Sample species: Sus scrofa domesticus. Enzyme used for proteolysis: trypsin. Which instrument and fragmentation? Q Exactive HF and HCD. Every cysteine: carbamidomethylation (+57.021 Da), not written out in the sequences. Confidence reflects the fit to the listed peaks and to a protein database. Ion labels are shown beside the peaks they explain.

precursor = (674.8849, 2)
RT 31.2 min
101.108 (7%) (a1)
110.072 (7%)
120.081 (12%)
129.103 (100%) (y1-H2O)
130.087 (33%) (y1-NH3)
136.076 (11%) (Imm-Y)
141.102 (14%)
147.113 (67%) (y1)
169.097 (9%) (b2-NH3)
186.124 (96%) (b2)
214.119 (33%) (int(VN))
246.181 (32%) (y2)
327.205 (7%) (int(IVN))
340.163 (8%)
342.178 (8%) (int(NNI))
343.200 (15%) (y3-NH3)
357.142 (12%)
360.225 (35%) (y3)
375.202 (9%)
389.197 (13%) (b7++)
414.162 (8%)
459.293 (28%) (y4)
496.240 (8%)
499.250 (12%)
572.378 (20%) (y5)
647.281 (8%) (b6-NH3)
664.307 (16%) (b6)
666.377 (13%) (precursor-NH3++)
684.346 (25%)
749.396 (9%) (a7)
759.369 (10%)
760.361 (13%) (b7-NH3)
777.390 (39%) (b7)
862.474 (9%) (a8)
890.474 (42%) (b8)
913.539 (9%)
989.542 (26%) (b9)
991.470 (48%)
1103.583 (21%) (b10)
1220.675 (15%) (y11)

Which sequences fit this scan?
KGSYNNIIVNVK
Reliability: almost certain, 99%

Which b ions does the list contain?
b2, b6, b7, b8, b9 and b10.